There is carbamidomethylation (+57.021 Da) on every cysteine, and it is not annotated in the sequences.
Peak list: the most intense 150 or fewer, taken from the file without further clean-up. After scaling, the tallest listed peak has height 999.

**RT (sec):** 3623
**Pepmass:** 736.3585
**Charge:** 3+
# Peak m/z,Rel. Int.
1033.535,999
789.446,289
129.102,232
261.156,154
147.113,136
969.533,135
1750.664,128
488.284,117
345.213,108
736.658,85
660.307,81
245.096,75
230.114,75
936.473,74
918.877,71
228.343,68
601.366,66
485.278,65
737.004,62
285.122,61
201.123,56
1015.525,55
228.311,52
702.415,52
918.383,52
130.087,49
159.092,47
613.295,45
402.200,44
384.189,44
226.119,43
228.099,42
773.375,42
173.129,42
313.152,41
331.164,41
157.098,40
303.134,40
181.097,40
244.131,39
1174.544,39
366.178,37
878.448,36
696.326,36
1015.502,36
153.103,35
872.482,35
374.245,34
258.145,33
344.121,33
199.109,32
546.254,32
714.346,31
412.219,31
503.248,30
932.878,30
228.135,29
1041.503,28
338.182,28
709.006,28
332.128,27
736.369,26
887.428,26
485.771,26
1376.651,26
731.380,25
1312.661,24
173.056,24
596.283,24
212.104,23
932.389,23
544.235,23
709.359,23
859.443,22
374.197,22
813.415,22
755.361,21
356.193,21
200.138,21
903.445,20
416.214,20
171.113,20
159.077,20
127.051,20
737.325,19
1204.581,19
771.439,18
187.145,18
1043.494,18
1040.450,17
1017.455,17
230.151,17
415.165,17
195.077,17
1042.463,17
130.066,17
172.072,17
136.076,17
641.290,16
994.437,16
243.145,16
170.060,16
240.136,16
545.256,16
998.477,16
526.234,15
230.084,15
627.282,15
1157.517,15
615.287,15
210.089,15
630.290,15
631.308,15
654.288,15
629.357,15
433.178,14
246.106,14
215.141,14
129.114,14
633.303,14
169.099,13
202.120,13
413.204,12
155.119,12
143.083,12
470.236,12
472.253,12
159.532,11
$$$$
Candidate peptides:
1) GSTGVTQTVDGGNPM[+15.9949]STLNINK | secure
Formula: C89H151N27O36S
Calculated monoisotopic mass: 2206.0536 Da
Share of listed intensity explained: 64%
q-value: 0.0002
Taxon: Kingella kingae
Observed mass: 2206.054 Da
Stretches of unproven order: G1-T3, T8-V9, D10-N13
Labelled peaks:
1033.54: y9
789.45: y7
129.10: y1-H2O
261.16: y2
147.11: y1
969.53: y9-CH4SO
488.28: y4
660.31: internal PM[+15.9949]STLN
245.10: internal PM[+15.9949]
230.11: internal TQ
936.47: y8
601.37: y5
285.12: b4-H2O
201.12: internal VT
1015.53: y9-H2O
702.42: y6
130.09: y1-NH3
613.30: b7-H2O
402.20: b5
384.19: b5-H2O
228.10: b3-H2O
173.13: internal VT-CO
313.15: internal TQT-H2O
331.16: internal TQT
157.10: internal GV
303.13: b4
244.13: y2-NH3
1174.54: b13
872.48: y8-CH4SO
374.25: y3
258.15: internal TGV
344.12: internal DGGN
714.35: b8-H2O
503.25: b6
228.14: internal LN
332.13: internal PM[+15.9949]S
1376.65: y13
173.06: internal DG
212.10: internal NP
813.42: b9-H2O
200.14: internal LN-CO
903.45: y17 2+
416.21: internal STLN
159.08: internal TG
127.05: b2-H2O
771.44: y7-H2O
187.15: internal TL-CO
172.07: internal GN
243.15: y2-H2O
240.14: internal TGV-H2O
1157.52: b13-NH3
631.31: b7
433.18: internal PM[+15.9949]ST
246.11: b3
215.14: internal TL
202.12: internal TQ-CO

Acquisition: Taxonomy: Kingella kingae PYKK081. The sample: strain: KK03; genotype: wild type; material: purified type IV pili; medium: chocolate agar. Protease: trypsin. Spectrometer: Orbitrap Exploris 480.